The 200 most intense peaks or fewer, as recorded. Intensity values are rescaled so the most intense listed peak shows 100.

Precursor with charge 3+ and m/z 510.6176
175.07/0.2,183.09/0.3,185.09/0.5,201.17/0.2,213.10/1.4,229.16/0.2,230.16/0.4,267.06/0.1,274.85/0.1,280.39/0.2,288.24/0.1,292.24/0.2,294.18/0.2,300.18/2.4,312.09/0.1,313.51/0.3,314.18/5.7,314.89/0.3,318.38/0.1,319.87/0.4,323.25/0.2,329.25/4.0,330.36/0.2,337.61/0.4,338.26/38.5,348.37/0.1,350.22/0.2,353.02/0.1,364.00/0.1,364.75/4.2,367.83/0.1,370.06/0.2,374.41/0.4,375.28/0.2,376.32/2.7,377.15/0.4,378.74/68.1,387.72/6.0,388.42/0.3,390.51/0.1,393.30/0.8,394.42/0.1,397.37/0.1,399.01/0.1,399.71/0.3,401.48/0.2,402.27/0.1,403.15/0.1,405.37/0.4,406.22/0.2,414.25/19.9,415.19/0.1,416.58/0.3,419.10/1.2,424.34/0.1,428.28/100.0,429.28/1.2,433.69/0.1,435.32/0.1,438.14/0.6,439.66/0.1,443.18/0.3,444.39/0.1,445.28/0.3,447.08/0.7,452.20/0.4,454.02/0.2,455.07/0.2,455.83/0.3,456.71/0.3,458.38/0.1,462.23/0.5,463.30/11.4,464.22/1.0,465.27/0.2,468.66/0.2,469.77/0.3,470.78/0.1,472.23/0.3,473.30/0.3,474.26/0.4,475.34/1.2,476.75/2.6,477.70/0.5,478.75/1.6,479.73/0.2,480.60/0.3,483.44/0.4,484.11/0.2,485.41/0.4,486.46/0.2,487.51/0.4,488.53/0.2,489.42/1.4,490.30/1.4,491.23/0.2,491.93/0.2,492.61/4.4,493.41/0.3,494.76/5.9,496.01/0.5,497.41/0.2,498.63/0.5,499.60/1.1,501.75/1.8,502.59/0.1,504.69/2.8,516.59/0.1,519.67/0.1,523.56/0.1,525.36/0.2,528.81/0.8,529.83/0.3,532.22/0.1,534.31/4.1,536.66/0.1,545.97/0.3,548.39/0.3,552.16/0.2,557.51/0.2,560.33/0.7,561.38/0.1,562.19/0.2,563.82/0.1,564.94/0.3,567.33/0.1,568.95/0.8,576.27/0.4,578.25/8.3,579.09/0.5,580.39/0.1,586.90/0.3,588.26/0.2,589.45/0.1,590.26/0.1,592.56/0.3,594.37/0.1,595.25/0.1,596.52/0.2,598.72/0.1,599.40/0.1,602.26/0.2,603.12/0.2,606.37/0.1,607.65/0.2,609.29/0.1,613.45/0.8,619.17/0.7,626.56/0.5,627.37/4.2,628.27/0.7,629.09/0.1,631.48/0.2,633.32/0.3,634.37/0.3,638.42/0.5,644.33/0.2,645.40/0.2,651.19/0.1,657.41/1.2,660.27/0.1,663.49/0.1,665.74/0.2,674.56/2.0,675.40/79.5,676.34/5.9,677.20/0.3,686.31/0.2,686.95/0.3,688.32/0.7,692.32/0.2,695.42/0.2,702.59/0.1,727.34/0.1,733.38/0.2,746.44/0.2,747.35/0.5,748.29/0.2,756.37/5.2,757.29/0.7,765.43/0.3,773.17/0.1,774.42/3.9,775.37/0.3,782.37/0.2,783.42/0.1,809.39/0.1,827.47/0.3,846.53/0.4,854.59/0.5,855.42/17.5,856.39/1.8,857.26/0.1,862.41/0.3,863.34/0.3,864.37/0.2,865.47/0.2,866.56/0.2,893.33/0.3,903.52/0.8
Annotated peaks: b3^2 314.18; y4-H2O^2 329.25; y4^2 338.26; y1 376.32; y1 isotope 377.15; b4^2 378.74; y5^2 387.72; b5^2 428.28; y2 463.30; y2 isotope 464.22; b6^2 476.75; parent-H2O^3 504.69; b7^2 534.31; y3 578.25; y3 isotope 579.09; b3 627.37; b3 isotope 628.27; y4 675.40; y4 isotope 676.34; b4 756.37; b4 isotope 757.29; y5 774.42; y5 isotope 775.37; b5 855.42; b5 isotope 856.39
Sequence: [+229.1629]-YPHEVPDSK[+229.1629]
Est. probability: 0.99
Mods: a TMT 6/10/11-plex tag on the N-terminus and a TMT 6/10/11-plex tag on K9 | Elemental formula: C64[13C]8H110N14[15N]2O20 | Precursor mass error: +1.2 ppm | Matched intensity: 80% | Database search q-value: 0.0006 | Measured neutral mass: 1528.831 Da | Stretches of unproven order: Y1-H3

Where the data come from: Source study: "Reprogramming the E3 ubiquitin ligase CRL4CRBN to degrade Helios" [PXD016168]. The material is from Homo sapiens. Conditions of this sample: run type: fraction series; strain: Jurkat; material: cells; health: T-cell acute lymphoblastic leukemia cell line; time: 4 hours; tmt channels: vehicle (DMSO) x3, ALV1 1 µM, ALV2 1 µM; fraction: 7. Proteins were subjected to digestion with trypsin. MS2 spectra: CID, acquired on Orbitrap Fusion Lumos. Fragment tolerance: 0.5 m/z.